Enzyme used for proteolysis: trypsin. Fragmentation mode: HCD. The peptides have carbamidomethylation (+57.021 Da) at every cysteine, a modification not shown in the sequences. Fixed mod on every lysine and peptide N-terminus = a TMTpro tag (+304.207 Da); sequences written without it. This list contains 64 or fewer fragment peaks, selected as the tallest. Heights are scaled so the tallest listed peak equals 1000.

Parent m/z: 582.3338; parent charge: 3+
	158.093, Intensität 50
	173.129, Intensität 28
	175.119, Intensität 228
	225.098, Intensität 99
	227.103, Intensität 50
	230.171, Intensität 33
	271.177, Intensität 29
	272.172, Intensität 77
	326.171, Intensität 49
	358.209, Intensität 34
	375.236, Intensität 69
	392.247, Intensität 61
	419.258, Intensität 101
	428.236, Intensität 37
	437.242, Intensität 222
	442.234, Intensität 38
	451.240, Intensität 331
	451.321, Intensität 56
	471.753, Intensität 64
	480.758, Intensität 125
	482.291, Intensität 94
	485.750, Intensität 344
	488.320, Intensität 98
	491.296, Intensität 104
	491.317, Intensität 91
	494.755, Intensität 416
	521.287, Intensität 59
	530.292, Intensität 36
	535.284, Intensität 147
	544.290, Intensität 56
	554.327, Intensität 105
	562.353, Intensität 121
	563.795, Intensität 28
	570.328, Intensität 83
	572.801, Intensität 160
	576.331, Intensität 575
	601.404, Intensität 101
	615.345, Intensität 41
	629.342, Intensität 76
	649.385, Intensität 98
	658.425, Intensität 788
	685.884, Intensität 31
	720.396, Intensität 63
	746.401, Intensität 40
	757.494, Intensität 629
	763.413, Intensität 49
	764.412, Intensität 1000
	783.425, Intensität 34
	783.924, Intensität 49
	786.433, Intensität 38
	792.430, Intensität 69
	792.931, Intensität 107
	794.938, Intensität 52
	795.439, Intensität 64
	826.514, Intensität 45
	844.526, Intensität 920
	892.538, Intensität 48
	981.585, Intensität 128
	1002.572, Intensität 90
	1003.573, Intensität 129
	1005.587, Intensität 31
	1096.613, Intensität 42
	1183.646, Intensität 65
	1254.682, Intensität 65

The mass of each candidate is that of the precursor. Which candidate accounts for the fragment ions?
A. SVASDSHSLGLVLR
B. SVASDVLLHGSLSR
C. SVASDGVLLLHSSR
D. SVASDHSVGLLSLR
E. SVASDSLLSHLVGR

D: SVASDHSVGLLSLR. Looking at matched b and y ions, we get 13 for A, 13 for B, 11 for C, 23 for D and 11 for E.

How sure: confident
Ion assignments:
| m/z | ion |
|---|---|
| 175.119 | y1 |
| 375.236 | y3 |
| 488.320 | y4 |
| 601.404 | y5 |
| 658.425 | y6 |
| 757.494 | y7 |
| 844.526 | y8 |
| 981.585 | y9 |
| 491.296 | y9^2 |
| 1096.613 | y10 |
| 1183.646 | y11 |
| 1254.682 | y12 |
| 392.247 | b1 |
| 491.317 | b2 |
| 562.353 | b3 |
| 649.385 | b4 |
| 764.412 | b5 |
| 451.240 | b6^2 |
| 494.755 | b7^2 |
| 544.290 | b8^2 |
| 572.801 | b9^2 |
| 629.342 | b10^2 |
| 685.884 | b11^2 |
| 158.093 | y1-NH3 |
| 271.177 | y2-NH3 |
| 358.209 | y3-NH3 |
| 826.514 | y8-H2O |
| 482.291 | y9-H2O^2 |
| 746.401 | b5-H2O |
| 442.234 | b6-H2O^2 |
| 485.750 | b7-H2O^2 |
| 535.284 | b8-H2O^2 |
| 563.795 | b9-H2O^2 |
| 720.396 | b12-H2O^2 |
| 576.331 | parent-H2O^3 |
| 225.098 | int. HS |